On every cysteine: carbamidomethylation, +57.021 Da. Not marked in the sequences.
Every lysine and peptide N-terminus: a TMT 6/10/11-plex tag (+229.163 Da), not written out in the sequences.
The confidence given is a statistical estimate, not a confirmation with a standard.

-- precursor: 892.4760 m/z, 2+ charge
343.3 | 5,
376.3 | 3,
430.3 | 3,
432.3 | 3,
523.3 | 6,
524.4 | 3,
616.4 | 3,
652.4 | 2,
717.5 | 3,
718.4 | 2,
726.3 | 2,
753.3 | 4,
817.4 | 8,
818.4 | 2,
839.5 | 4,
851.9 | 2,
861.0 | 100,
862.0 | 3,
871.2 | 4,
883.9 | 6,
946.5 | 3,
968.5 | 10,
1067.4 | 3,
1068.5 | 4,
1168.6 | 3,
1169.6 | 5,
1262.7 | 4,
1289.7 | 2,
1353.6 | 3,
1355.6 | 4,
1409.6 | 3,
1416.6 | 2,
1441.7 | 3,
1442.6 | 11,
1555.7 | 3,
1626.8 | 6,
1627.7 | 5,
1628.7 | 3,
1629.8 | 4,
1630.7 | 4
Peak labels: y1+ +K (376.3), y2+ +F (523.3), y3+ +E (652.4), y7+ (1067.4), y8+ +T (1168.6), y10+ +SW (1441.7), b1+ +I (343.3), b2+ +S (430.3), b3+ +W (616.4), b4+ +T (717.5), b7+ +GDG (946.5), b4+ iso1 (718.4)
Rank 1: ISWTGDGWEFK - high, 90%
Modifications: only the fixed ones
Formula: C79[13C]8H124N16[15N]2O22
Monoisotopic mass: 1782.9347 Da
Error: +1.6 ppm
Matched intensity: 15%
Bonds covered: 8 of 10
Order not fixed by the main ion series: G5-G7

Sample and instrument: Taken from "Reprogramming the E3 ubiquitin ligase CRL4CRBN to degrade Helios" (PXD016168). Origin (species): Homo sapiens. Cleavage enzyme: trypsin. MS2 spectra: CID, acquired on Orbitrap Fusion Lumos. Fragment masses are of low resolution, good to about 0.5 m/z.